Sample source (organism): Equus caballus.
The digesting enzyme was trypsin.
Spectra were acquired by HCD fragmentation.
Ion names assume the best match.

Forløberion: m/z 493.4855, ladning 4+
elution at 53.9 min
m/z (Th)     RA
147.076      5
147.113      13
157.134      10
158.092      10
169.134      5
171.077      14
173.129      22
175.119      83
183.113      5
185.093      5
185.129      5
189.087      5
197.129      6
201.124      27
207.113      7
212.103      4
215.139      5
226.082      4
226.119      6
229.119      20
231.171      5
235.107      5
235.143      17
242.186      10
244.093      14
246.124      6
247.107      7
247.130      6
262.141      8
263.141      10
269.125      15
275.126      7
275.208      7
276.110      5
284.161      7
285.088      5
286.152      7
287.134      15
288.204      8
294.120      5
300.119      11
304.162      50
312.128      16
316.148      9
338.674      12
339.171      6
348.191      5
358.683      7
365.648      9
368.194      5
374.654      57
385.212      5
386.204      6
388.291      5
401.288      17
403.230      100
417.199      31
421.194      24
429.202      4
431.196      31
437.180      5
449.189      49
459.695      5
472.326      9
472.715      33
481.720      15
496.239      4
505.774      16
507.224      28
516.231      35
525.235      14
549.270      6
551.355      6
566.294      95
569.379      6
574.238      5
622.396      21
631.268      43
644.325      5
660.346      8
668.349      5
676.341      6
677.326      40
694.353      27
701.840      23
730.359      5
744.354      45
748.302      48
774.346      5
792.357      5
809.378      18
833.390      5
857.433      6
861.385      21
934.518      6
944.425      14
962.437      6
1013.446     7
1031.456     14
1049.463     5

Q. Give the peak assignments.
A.
175.119 → y1
304.162 → y2
403.230 → y3
566.294 → y4
694.353 → y5
809.378 → y6
312.128 → b3
449.189 → b4
748.302 → b7
374.654 → b7 2+
861.385 → b8
431.196 → b8 2+
962.437 → b9
481.720 → b9 2+
1049.463 → b10
525.235 → b10 2+
158.092 → y1-NH3
286.152 → y2-H2O
287.134 → y2-NH3
386.204 → y3-NH3
549.270 → y4-NH3
676.341 → y5-H2O
677.326 → y5-NH3
338.674 → y5-H2O 2+
792.357 → y6-NH3
294.120 → b3-H2O
365.648 → b7-H2O 2+
944.425 → b9-H2O
472.715 → b9-H2O 2+
1031.456 → b10-H2O
516.231 → b10-H2O 2+
147.076 → a2
421.194 → a4
833.390 → a8
171.077 → int(TS-H2O)
173.129 → int(SL-CO)
183.113 → int(SL-H2O)
185.093 → int(PS)
189.087 → int(TS)
197.129 → int(IT-H2O)
201.124 → int(SL)
215.139 → int(IT)
229.119 → int(DI)
235.143 → int(YV-CO)
244.093 → int(DQ)
247.130 → int(HH-CO)
263.141 → int(YV)
275.126 → int(HH)
300.119 → int(PSD)
316.148 → int(SDI)
417.199 → int(SDIT)
437.180 → int(HPSD)

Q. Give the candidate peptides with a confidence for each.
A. SSHHPSDITSLDQYVER, probability 0.99

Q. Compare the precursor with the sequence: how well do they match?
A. 0.0 ppm, based on a calculated m/z of 493.4855.

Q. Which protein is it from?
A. Endoplasmin (HSP90B1, A0A9L0T291), residues 514 to 530 (not unique: other genes encoding it, 1).

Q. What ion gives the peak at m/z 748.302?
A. m/z 748.302 represents b7, namely the first 7 residues (SSHHPSD), charge 1+.

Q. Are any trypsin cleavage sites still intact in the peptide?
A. Missed sites: 0.